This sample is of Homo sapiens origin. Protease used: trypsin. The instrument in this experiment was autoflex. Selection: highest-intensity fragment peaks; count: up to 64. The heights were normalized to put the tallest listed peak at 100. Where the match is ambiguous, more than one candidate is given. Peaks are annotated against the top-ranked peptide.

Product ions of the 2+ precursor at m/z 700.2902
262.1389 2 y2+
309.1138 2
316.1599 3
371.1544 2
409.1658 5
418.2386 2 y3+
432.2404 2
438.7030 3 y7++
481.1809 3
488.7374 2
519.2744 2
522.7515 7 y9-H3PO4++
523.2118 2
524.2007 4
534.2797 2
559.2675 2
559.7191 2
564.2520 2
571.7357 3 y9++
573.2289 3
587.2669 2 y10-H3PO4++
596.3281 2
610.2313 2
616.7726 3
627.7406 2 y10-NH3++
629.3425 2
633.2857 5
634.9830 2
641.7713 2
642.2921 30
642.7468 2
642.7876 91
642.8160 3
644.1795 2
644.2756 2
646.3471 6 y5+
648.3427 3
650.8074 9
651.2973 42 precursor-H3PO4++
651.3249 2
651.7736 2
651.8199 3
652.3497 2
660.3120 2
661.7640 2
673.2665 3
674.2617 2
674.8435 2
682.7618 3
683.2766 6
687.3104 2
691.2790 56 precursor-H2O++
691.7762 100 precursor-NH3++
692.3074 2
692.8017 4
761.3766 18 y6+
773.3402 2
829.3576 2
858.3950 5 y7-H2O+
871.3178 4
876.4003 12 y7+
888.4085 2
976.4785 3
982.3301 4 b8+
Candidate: QES[Phospho]VDDLDRDK (99%)
PTMs: phosphorylation on S3 | Chemical formula: C52H87N16O27P | Monoisotopic mass: 1398.5664 Da | Precursor mass error: -0.4 ppm | From protein: Microtubule-associated serine/threonine-protein kinase 4 (MAST4, O15021) | Precursor neutral mass: 1398.566 Da | Order not shown by the fragments: Q1-E2, S3-V4, L7-D8, D10-K11